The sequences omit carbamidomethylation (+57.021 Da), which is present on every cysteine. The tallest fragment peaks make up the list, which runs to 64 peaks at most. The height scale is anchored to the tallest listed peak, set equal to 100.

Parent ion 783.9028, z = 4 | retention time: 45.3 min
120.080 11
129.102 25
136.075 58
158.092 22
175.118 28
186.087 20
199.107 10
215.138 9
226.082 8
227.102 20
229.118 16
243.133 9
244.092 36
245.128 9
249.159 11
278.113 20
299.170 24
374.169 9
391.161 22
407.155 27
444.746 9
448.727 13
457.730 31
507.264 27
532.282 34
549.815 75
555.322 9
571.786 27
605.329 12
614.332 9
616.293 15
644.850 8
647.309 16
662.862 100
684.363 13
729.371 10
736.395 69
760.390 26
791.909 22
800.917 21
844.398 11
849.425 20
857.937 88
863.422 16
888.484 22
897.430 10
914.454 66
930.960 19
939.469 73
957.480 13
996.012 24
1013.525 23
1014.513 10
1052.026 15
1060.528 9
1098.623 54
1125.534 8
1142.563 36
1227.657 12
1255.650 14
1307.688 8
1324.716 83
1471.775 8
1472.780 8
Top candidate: NALKQETEVELYNEFPEPIKLDKNDR [99%]
PTMs: none; Formula: C138H218N36O47; Matched intensity: 93%; Bonds covered: 19 of 25; Species: Homo sapiens; Residues whose order the peaks leave open: N1-A2, K4-Q5, T7-E8, P18-I19, K23-D25
Peaks accounted for:
ion	m/z
immonium F	120.080
immonium Y	136.075
a2+	158.092
y1+	175.118
b2+	186.087
int. PE-CO	199.107
int. EL-CO	215.138
int. NE-H2O	226.082
int. PE	227.102
int. EV	229.118
int. EL	243.133
int. NE	244.092
int. FP	245.128
int. YN	278.113
b3+	299.170
int. EFP	374.169
int. NEF	391.161
int. YNE	407.155
y7++	444.746
b8-H2O++	448.727
b8++	457.730
b9++	507.264
y4+	532.282
y9++	549.815
b5+	555.322
b10++	571.786
y10-H2O++	605.329
y10++	614.332
y5+	647.309
y11++	662.862
b6+	684.363
y12++	736.395
y6+	760.390
y13-H2O++	791.909
y13++	800.917
y14-NH3++	849.425
y14++	857.937
y7+	888.484
b8-NH3+	897.430
b8+	914.454
y15-NH3++	930.960
y15++	939.469
y16++	996.012
b9+	1013.525
y17-NH3++	1052.026
y17++	1060.528
y9+	1098.623
b10-NH3+	1125.534
b10+	1142.563
y10+	1227.657
b11+	1255.650
y11-NH3+	1307.688
y11+	1324.716
y12+	1471.775
y12+ isotope	1472.780

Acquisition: The sample was prepared from Homo sapiens. Recorded for this sample: clinical group: histologically normal; time: fetal; material: testis; extract: basic reversed-phase peptide fractionation; method: basic reversed-phase fractionation, LTQ Orbitrap Elite; fraction: 14. The proteins were cleaved with trypsin. Method used for fragmentation: HCD.